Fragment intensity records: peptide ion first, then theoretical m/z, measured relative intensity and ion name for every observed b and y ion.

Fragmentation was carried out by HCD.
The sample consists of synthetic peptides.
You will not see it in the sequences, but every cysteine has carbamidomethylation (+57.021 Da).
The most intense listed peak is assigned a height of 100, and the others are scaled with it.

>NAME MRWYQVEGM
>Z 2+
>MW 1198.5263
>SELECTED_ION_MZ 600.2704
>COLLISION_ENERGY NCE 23
Peak m/z	rel. int. %	label
150.058	34	y1
207.080	71	y2
288.149	7	b2
336.122	21	y3
383.179	13	b5 2+
432.713	13	b6 2+
435.191	14	y4
474.228	3	b3
497.234	17	b7 2+
525.745	15	b8 2+
563.249	15	y5
637.292	17	b4
726.313	1	y6
765.350	47	b5
864.419	78	b6
912.392	4	y7
993.461	100	b7
1050.483	30	b8
1068.493	2	y8
END

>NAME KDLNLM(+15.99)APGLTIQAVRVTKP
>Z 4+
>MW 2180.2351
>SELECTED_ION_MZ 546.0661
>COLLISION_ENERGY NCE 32
Peak m/z	rel. int. %	label
116.071	56	y1
244.129	3	b2
244.166	12	y2
292.674	8	b5 2+
357.213	5	b3
366.191	48	b6 2+
401.710	4	b7 2+
449.777	5	y8 2+
460.617	85	y13 3+
471.256	25	b4
484.296	5	y14 3+
506.319	8	y9 2+
556.843	20	y10 2+
584.340	100	b5
600.383	8	y5
613.385	10	y11 2+
641.896	39	y12 2+
690.422	84	y13 2+
699.451	9	y6
725.941	18	y14 2+
731.376	27	b6
770.488	14	y7
802.413	28	b7
898.547	17	y8
956.487	5	b9
1011.631	7	y9
1112.679	5	y10
END

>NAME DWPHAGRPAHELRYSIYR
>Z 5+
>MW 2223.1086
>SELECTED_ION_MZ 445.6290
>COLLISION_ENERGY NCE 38
Peak m/z	rel. int. %	label
175.119	80	y1
302.114	7	b2
338.182	17	y2
412.888	4	y9 3+
429.235	4	y6 2+
451.266	8	y3
468.918	4	y11 3+
485.777	59	y7 2+
538.298	19	y4
539.958	20	y13 3+
550.298	13	y8 2+
563.638	100	y14 3+
609.324	48	y15 3+
618.828	10	y9 2+
654.346	6	y10 2+
701.362	16	y5
702.873	41	y11 2+
END

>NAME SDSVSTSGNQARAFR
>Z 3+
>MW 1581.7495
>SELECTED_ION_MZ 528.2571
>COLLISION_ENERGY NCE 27
Peak m/z	rel. int. %	label
175.119	2	y1
203.066	9	b2
290.098	8	b3
389.167	2	b4
460.246	5	y8 2+
476.199	1	b5
503.762	10	y9 2+
554.286	17	y10 2+
597.802	100	y11 2+
647.337	16	y12 2+
690.853	28	y13 2+
748.366	1	y14 2+
END

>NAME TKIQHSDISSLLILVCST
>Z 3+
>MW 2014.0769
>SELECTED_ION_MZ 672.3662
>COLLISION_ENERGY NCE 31
Peak m/z	rel. int. %	label
120.066	17	y1
207.098	20	y2
367.128	31	y3
405.709	3	b7 2+
466.197	8	y4
505.767	3	b9 2+
549.283	12	b10 2+
605.825	51	b11 2+
608.352	2	b5
662.367	100	b12 2+
718.909	97	b13 2+
775.451	38	b14 2+
824.985	3	b15 2+
923.495	7	b8
1010.527	3	b9
1210.643	7	b11
1323.727	12	b12
END

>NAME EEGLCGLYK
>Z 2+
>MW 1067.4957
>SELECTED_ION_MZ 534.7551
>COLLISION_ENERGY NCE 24
Peak m/z	rel. int. %	label
147.113	20	y1
259.092	14	b2
310.176	30	y2
316.114	3	b3
320.660	4	y5 2+
377.202	6	y6 2+
405.713	18	y7 2+
423.260	4	y3
470.234	2	y8 2+
480.282	58	y4
589.229	1	b5
640.312	100	y5
753.396	6	y6
759.334	1	b7
810.418	53	y7
922.398	1	b8
939.460	2	y8
END

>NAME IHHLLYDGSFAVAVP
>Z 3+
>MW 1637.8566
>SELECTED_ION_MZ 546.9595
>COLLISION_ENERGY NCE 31
Peak m/z	rel. int. %	label
116.071	100	y1
215.139	5	y2
388.209	5	b3
501.293	5	b4
518.764	14	b9 2+
592.298	36	b10 2+
627.817	65	b11 2+
677.351	16	b12 2+
712.870	7	b13 2+
949.489	6	b8
1036.521	11	b9
1254.627	12	b11
END